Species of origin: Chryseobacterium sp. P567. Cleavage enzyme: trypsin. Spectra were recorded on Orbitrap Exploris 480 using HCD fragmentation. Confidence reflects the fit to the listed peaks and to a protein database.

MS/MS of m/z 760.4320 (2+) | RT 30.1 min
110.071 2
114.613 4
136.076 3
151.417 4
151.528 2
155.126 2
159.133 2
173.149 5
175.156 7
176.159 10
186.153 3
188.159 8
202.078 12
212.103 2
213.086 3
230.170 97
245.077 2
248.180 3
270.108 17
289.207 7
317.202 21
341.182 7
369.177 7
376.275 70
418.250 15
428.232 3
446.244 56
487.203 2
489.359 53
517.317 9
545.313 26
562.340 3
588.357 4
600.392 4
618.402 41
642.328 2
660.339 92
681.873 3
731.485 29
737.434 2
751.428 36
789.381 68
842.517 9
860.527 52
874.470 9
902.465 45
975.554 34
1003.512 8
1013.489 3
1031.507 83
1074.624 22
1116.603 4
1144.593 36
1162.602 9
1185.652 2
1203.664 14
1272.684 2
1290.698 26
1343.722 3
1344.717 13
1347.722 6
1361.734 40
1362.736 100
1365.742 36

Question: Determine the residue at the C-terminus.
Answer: Lysine, i.e. K.

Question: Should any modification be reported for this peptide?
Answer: Yes, this peptide carries a TMT 6/10/11-plex tag on the N-terminus and a TMT 6/10/11-plex tag on K9.

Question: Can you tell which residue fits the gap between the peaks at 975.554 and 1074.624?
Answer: It works out to 99.070, which fits valine (V) (residue mass 99.068).

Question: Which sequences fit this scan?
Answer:
- (+229.16)-SEVDEIEIK(+229.16) [99%]

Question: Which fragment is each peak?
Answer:
  230.170 whole tag
  660.339 b4
  1031.507 b7
  376.275 y1
  789.381 b5
  446.244 b2
  489.359 y2
  860.527 y5
  902.465 b6
  618.402 y3
  751.428 parent-H2O 2+
  1144.593 b8
  975.554 y6
  731.485 y4
  545.313 b3
  1074.624 y7
  317.202 b1
  418.250 a2
  1203.664 y8
  517.317 a3
  874.470 a6
  842.517 y5-H2O
  1003.512 a7
  289.207 a1
  600.392 y3-H2O
  1116.603 a8
  1013.489 b7-H2O
  428.232 b2-H2O
  487.203 int DEIE
  1185.652 y8-H2O
  642.328 b4-H2O
  245.077 int DE

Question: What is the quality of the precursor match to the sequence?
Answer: From the calculated m/z, 760.4346, an error of -3.4 ppm follows.

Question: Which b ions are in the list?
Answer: b1, b2, b3, b4, b5, b6, b7 and b8.